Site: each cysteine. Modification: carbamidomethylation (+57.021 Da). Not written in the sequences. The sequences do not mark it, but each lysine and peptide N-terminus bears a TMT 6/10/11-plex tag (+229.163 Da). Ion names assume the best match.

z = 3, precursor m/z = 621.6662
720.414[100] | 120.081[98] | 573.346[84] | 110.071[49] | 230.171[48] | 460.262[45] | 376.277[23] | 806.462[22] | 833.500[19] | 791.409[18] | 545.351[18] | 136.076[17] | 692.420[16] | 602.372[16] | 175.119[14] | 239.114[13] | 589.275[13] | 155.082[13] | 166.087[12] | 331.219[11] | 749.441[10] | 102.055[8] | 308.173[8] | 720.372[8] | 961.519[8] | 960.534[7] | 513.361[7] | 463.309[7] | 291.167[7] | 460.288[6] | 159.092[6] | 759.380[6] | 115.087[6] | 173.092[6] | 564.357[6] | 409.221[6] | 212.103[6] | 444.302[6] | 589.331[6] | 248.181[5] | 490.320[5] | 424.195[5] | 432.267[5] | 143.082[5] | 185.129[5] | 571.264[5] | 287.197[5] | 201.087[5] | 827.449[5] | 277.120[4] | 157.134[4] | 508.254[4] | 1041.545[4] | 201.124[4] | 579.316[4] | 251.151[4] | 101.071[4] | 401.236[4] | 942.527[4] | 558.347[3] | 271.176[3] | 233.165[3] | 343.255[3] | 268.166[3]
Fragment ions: {"immonium Q": 101.071, "immonium E": 102.055, "immonium H": 110.071, "int AA-CO": 115.087, "immonium F": 120.081, "int AA": 143.082, "int IA-CO": 157.134, "y1": 166.087, "int AE-CO": 173.092, "int IA": 185.129, "int AE": 201.087, "whole tag": 230.171, "int HT": 239.114, "int IH": 251.151, "y2-NH3": 277.120, "int GIH": 308.173, "b1": 331.219, "int GIHT": 409.221, "int HTGQ": 424.195, "a2": 432.267, "b2": 460.262, "a3": 545.351, "y5-H2O": 571.264, "b3": 573.346, "y5": 589.275, "a4": 692.420, "b4": 720.414, "y7": 759.380, "b5": 833.500}
ID: TELFIAAEGIHTGQF (confidence 99%)
Modified residues: only the fixed ones | Formula: C83[13C]4H132N19[15N]O25 | Error: -0.5 ppm | Explained intensity: 69% | Bonds covered: 8 of 14 | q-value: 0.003 | Taxon: Homo sapiens | Observed mass: 1861.977 Da | Peptide ends: one end was not made by the enzyme | Residues whose order the peaks leave open: A6-E8, G9-I10, H11-Q14

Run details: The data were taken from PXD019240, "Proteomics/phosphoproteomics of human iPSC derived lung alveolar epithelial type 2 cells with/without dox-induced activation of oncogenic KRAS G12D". Taxonomy: Homo sapiens. Experimental condition: strain: iPSC line with NKX2-1 GFP and SFTPC tdTomato reporters; material: iPSC-derived alveolar epithelial type 2 cells; genotype: doxycycline-inducible KRAS G12D in AAVS1; extract: whole proteome; tmt mix: doxycycline vs vehicle. Enzyme: trypsin. Spectrometer: Q Exactive HF-X. Processing: isotope clusters collapsed and converted to charge 1; other peaks left as measured.